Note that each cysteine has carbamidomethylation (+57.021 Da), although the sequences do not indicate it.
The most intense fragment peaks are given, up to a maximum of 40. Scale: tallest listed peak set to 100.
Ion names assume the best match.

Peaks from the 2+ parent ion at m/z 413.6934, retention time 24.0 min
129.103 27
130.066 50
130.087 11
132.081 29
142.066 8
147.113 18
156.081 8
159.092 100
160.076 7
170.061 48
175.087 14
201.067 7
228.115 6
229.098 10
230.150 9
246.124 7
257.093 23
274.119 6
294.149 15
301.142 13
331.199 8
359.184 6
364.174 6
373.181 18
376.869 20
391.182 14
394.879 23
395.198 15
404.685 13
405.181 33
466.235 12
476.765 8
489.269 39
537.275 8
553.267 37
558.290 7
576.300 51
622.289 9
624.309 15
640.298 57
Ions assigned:
| m/z | ion |
|---|---|
| 147.113 | y1 +K |
| 294.149 | y2 +M(+15.99) |
| 395.198 | y3 +T |
| 466.235 | y4 +A |
| 553.267 | y5 +S |
| 640.298 | y6 +S |
| 274.119 | b2 +WS |
| 129.103 | y1-H2O |
| 130.087 | y1-NH3 |
| 230.150 | y2-CH4SO |
| 331.199 | y3-CH4SO |
| 489.269 | y5-CH4SO |
| 576.300 | y6-CH4SO |
| 622.289 | y6-H2O |
| 246.124 | a2 |
| 404.685 | parent-H2O++ |
| 405.181 | parent-NH3++ |
| 159.092 | imm. W |
Possible identities:
1. WSSATM(+15.99)K | 0.99
Molecular formula: C35H55N9O12S; Share of listed intensity explained: 57%; Cleavages seen: 6 of 6; Protein match: Leucine-rich repeat neuronal protein 1 (LRRN1, Q6UXK5); Protein positions: 556-562; Taxon: Homo sapiens; Stretches of unproven order: none

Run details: Species of origin: Homo sapiens. Proteolytic enzyme: trypsin. The peptide ions were fragmented by HCD.